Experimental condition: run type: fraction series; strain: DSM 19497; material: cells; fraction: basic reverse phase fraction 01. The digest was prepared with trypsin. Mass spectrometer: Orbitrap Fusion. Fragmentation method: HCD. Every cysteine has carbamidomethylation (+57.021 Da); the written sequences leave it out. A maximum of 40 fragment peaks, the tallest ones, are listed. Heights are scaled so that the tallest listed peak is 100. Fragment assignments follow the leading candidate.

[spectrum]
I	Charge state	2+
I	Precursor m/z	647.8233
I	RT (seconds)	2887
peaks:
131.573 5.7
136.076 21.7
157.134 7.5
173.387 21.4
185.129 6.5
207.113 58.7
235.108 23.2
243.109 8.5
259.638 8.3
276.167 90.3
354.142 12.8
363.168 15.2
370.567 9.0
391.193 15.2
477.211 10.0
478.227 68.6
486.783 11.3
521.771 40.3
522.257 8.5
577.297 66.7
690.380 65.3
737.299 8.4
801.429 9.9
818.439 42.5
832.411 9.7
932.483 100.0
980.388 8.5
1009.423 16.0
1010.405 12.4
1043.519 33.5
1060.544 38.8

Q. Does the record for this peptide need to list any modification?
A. No, there is none to report.

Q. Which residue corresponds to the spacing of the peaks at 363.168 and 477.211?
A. It works out to 114.043, which fits asparagine (N) (residue mass 114.043).

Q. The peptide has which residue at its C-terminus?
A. The residue is arginine (R).

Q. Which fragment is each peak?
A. 932.483 [y8]; 276.167 [y2]; 478.227 [y4]; 577.297 [y5]; 690.380 [y6]; 207.113 [a2]; 818.439 [y7]; 521.771 [y9-H2O++]; 1060.544 [y9]; 1043.519 [y9-NH3]; 235.108 [b2]; 136.076 [Imm-Y]; 391.193 [y3]; 363.168 [b3]; 477.211 [b4]; 243.109 [int QN]; 522.257 [y9-NH3++]

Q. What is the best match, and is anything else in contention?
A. AYQNQLVSDTR
Chance of being right: 99%

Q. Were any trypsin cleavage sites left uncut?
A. It has none.